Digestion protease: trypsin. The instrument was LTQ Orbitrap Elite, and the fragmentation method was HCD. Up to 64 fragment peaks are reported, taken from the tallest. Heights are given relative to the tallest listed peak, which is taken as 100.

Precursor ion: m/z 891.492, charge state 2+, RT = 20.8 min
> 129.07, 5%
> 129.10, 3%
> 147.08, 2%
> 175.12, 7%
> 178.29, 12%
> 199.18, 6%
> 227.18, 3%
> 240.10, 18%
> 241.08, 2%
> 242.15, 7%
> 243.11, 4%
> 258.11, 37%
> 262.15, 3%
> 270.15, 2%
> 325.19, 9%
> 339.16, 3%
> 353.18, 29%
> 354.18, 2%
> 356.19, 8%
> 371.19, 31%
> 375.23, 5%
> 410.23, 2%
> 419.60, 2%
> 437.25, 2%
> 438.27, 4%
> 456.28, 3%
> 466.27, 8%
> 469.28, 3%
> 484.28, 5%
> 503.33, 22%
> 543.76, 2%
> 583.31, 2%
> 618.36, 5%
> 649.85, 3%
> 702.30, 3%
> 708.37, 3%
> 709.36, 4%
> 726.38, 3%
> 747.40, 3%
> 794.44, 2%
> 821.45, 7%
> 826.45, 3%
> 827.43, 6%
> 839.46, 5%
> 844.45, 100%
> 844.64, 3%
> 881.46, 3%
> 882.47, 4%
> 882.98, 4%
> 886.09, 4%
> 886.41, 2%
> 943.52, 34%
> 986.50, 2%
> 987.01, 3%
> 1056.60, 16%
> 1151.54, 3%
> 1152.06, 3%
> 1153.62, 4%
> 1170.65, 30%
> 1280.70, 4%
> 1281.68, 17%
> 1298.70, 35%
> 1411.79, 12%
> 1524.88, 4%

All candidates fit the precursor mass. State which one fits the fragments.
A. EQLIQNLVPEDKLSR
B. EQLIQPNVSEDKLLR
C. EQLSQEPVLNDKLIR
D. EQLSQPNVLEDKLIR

A.

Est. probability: 0.99
What each peak is:
ion	m/z
y1	175.12
y2	262.15
y3	375.23
y4	503.33
y5	618.36
y6	747.40
y7	844.45
y8	943.52
y9	1056.60
y10	1170.65
y11	1298.70
y11 2+	649.85
y12	1411.79
y13	1524.88
b2	258.11
b3	371.19
b4	484.28
b6	726.38
b7	839.46
y7-H2O	826.45
y7-NH3	827.43
y10-NH3	1153.62
y11-H2O	1280.70
y11-NH3	1281.68
b2-H2O	240.10
b2-NH3	241.08
b3-H2O	353.18
b4-H2O	466.27
b6-H2O	708.37
b6-NH3	709.36
b7-H2O	821.45
a4	456.28
prec-NH3 2+	882.98
int(LI-CO)	199.18
int(LI)	227.18
int(QL)	242.15
int(QN)	243.11
int(IQN)	356.19
int(LIQN)	469.28
int(PEDKL)	583.31